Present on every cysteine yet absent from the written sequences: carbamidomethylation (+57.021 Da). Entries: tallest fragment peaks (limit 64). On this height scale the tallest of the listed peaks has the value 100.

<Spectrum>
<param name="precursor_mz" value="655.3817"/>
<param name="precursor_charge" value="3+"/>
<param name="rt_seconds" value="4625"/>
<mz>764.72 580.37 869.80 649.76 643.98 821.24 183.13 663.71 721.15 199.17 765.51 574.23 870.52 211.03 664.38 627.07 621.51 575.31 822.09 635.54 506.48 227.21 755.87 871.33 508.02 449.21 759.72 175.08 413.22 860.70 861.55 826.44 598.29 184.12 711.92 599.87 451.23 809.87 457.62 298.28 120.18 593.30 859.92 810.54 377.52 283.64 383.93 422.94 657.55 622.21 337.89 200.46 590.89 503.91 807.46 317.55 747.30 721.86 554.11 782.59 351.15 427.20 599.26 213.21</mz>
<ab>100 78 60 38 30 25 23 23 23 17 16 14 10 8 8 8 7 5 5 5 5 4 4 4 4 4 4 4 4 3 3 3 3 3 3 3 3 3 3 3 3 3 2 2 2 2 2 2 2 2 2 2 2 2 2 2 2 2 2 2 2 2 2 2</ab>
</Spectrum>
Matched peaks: 175.08 -> y1 | 663.71 -> y14²⁺ | 721.15 -> y15²⁺ | 764.72 -> y16²⁺ | 821.24 -> y17²⁺ | 869.80 -> y18²⁺ | 580.37 -> y18³⁺ | 227.21 -> b2 | 199.17 -> a2 | 574.23 -> b12-H2O²⁺ or y18-H2O³⁺ | 649.76 -> p-H2O³⁺
Interpretation: LIPLSDGAGEIVALGAGVRR, probability 90%
Elemental formula: C86H150N26O26
Calculated monoisotopic mass: 1963.1215 Da
Share of listed intensity explained: 62%
Bond coverage: 6 of 19
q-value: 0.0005
Measured neutral mass: 1963.123 Da
Order not fixed by the main ion series: G7-R19

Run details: Derived from Methylorubrum extorquens PA1. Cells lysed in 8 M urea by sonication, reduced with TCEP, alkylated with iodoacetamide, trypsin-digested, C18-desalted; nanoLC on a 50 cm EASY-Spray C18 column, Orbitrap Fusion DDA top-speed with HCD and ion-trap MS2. The peptides result from digestion with trypsin. The fragmentation method was HCD, and the measurements were made on Orbitrap Fusion. Fragments were measured at unit resolution, so match them within 0.5 m/z.